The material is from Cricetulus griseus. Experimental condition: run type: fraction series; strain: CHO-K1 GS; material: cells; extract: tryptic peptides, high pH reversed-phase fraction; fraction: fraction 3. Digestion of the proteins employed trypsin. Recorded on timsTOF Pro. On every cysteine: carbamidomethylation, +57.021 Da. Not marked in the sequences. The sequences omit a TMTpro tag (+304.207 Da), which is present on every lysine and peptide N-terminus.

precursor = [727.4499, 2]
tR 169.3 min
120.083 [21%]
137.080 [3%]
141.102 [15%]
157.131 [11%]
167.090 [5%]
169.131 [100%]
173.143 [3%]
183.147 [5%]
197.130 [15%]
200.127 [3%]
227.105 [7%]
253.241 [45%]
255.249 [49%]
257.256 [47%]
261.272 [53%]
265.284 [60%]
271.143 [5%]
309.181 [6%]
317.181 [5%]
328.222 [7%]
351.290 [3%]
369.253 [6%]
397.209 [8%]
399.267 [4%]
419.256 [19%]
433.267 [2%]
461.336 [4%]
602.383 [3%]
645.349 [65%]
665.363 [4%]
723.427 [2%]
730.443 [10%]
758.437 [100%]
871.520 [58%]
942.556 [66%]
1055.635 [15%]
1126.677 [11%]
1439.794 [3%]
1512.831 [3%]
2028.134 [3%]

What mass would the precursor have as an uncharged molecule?
Result 1452.885 Da; calc: (m/z − 1.00728) × 2.

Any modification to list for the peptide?
No modifications to list.

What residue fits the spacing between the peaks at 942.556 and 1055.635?
The interval measures 113.079 and matches leucine or isoleucine (L/I), residue mass 113.084.

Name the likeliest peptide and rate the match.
{"NPEILAIAPVL": 0.99}

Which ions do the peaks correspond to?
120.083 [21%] unknown
137.080 [3%] unknown
141.102 [15%] unknown
157.131 [11%] unknown
167.090 [5%] unknown
169.131 [100%] unknown
173.143 [3%] unknown
183.147 [5%] unknown
197.130 [15%] internal PV
200.127 [3%] unknown
227.105 [7%] unknown
253.241 [45%] unknown
255.249 [49%] unknown
257.256 [47%] unknown
261.272 [53%] unknown
265.284 [60%] unknown
271.143 [5%] unknown
309.181 [6%] unknown
317.181 [5%] unknown
328.222 [7%] y3
351.290 [3%] unknown
369.253 [6%] unknown
397.209 [8%] unknown
399.267 [4%] unknown
419.256 [19%] b1
433.267 [2%] unknown
461.336 [4%] unknown
602.383 [3%] unknown
645.349 [65%] b3
665.363 [4%] unknown
723.427 [2%] unknown
730.443 [10%] a4
758.437 [100%] b4
871.520 [58%] b5
942.556 [66%] b6
1055.635 [15%] b7
1126.677 [11%] b8
1439.794 [3%] unknown
1512.831 [3%] unknown
2028.134 [3%] unknown

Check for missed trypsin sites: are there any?
No.

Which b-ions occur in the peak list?
b1, b3, b4, b5, b6, b7 and b8.

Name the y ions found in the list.
y3.